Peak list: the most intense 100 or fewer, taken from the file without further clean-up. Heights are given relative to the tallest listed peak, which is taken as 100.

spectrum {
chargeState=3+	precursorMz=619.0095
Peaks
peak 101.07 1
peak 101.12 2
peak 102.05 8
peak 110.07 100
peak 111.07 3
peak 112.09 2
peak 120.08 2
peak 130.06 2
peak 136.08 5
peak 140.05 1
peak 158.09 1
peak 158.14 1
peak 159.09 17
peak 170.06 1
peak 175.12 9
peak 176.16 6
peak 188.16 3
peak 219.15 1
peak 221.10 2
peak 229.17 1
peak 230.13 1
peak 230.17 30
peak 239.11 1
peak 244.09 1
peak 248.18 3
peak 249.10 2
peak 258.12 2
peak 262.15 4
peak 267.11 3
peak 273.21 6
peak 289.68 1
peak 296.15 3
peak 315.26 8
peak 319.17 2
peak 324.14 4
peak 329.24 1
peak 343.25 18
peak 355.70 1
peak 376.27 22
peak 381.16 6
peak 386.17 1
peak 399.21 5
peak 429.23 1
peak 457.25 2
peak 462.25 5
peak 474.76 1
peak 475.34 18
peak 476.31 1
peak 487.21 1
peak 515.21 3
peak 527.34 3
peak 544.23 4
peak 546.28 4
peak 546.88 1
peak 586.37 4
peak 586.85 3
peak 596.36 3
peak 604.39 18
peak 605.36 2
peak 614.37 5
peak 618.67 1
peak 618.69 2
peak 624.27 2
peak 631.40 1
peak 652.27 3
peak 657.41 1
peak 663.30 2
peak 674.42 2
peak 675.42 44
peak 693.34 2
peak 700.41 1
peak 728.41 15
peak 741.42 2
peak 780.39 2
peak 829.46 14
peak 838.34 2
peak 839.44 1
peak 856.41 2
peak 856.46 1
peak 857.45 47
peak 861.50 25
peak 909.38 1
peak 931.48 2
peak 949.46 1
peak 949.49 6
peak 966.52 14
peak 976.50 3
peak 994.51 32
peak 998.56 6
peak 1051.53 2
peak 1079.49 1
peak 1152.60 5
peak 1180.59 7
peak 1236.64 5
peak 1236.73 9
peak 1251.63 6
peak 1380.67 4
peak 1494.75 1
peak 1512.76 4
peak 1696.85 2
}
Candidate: (tmt)-LPSSNEHWAEVK(tmt)
Chance of being right: 0.99
Formula: C78[13C]8H133N19[15N]2O24
Cleavages seen: 10 of 11
Source protein: Uncharacterized protein (NEMVEDRAFT_v1g247088, A7SSA7)
Residues: 261-272
Observed mass: 1854.007 Da
Order taken from the database: P2-S3
Peak identities: immonium E at 102.05; immonium H at 110.07; immonium H M+1 at 111.07; immonium W at 159.09; int. WA-CO at 230.13; cleaved tag at 230.17; int. EH-CO at 239.11; int. NE at 244.09; int. EH-H2O at 249.10; int. WA at 258.12; int. EH at 267.11; int. HW-CO at 296.15; a1 at 315.26; int. HW at 324.14; b1 at 343.25; y1 at 376.27; int. PSSN at 386.17; y2 at 475.34; int. PSSNE at 515.21; b3 at 527.34; y3-H2O at 586.37; b4-H2O at 596.36; y3 at 604.39; b4 at 614.37; int. PSSNEH at 652.27; y4-H2O at 657.41; y4 at 675.42; a5 at 700.41; b5 at 728.41; a6 at 829.46; b6-H2O at 839.44; b6 at 857.45; y5 at 861.50; a7 at 966.52; b7-H2O at 976.50; b7 at 994.51; y6 at 998.56; a8 at 1152.60; b8 at 1180.59; b9 at 1251.63; b10 at 1380.67; y11-H2O at 1494.75; y11 at 1512.76

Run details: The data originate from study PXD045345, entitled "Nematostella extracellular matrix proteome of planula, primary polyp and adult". The sample analysed here came from Nematostella vectensis. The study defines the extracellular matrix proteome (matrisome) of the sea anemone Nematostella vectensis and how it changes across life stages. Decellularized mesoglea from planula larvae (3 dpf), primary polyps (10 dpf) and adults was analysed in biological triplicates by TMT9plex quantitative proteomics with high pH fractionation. Sample conditions: material: decellularized mesoglea (extracellular matrix). The protease used was trypsin. Instrument | Q Exactive.